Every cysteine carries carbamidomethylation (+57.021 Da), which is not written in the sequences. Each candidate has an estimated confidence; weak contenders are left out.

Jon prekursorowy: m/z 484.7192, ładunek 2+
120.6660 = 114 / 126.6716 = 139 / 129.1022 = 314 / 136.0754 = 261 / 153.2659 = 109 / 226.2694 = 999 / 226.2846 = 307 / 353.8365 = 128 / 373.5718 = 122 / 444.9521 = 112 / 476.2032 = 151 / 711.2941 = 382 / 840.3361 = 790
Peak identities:
mz,ion
711.2941,y5+
840.3361,y6+ +E
476.2032,precursor-NH3++
136.0754,immonium Y
Possible sequences:
1) KEEDEYR | 90%
Mods: none
Intensity explained: 40%
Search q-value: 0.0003
Source protein: Small nuclear ribonucleoprotein Sm D2 (CHLRE_10g453450v5, A8I074)
Protein positions: 15-21
Organism: Chlamydomonas reinhardtii
Precursor neutral mass: 967.424 Da
Stretches of unproven order: E3-R7

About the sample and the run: Species listed for the study: Synechocystis sp. PCC 6803 and Chlamydomonas reinhardtii. The study identifies interaction partners of the chloroplast protein VIA1 and the thylakoid remodelling factor VIPP1, using FLAG and anti-VIPP1 co-immunoprecipitation with mass spectrometry in Chlamydomonas reinhardtii under standard and high light, in wild type and via1 backgrounds, with bead-only or untagged controls. A FLAG IP of a tagged VIA1 ortholog in Synechocystis sp. PCC 6803 tests conservation. Sample conditions: extract: co-immunoprecipitation eluate, in-gel trypsin digest. Peptides were produced with trypsin as the protease. Fragmentation method: HCD.